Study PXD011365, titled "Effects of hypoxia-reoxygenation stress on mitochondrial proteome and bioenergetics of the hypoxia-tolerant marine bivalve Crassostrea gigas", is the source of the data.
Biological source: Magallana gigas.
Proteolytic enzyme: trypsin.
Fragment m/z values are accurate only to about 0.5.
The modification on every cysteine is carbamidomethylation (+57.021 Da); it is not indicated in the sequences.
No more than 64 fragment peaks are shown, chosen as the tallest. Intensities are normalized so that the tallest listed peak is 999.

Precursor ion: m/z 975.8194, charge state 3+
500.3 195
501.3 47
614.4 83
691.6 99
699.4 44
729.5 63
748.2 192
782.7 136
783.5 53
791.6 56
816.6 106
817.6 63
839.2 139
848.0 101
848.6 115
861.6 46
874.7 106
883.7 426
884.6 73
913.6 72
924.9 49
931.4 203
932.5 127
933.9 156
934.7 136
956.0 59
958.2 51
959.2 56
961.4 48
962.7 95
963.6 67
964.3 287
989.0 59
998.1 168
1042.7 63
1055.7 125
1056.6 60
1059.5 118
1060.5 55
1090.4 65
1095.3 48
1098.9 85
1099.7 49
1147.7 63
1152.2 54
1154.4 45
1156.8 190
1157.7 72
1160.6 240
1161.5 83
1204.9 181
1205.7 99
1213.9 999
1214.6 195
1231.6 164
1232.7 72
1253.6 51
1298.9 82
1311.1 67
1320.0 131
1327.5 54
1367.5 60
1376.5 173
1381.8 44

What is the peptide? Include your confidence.
RPTDTQDLVQQVLSLATQDSDNPDLR
Probability correct: 99%
Other possibilities: nothing close

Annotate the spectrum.
500.3 y4+, 501.3 y4+ isotope, 614.4 y5+, 691.6 b12++, 699.4 b6+, 729.5 y6+, 748.2 b13++, 782.7 b14-H2O++, 791.6 b14++, 816.6 y7+, 817.6 y7+ isotope, 839.2 b15-H2O++, 848.0 b15++, 874.7 b16-H2O++, 883.7 b16++, 931.4 y8+, 932.5 y8+ isotope, 933.9 b17++, 998.1 b18++, 1055.7 b19++, 1059.5 y9+, 1060.5 y9+ isotope, 1147.7 b21-H2O++, 1156.8 b21++, 1160.6 y10+, 1161.5 y10+ isotope, 1204.9 b22-H2O++, 1213.9 b22++, 1231.6 y11+, 1232.7 y11+ isotope, 1320.0 b24++, 1376.5 b25++ or y25-H2O++, 1381.8 b12+

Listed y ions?
y4, y5, y6, y7, y8, y9, y10 and y11.

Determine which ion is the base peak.
Identity of m/z 1213.9: b22++ - the first 22 residues (RPTDTQDLVQQVLSLATQDSDN), charge 2+.

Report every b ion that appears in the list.
b6, b12, b13, b14, b15, b16, b17, b18, b19, b21, b22 and b24.

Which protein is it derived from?
AP complex subunit beta (A0A8W8MUL7), residues 521 to 546; the same sequence is also encoded elsewhere (other genes: 2).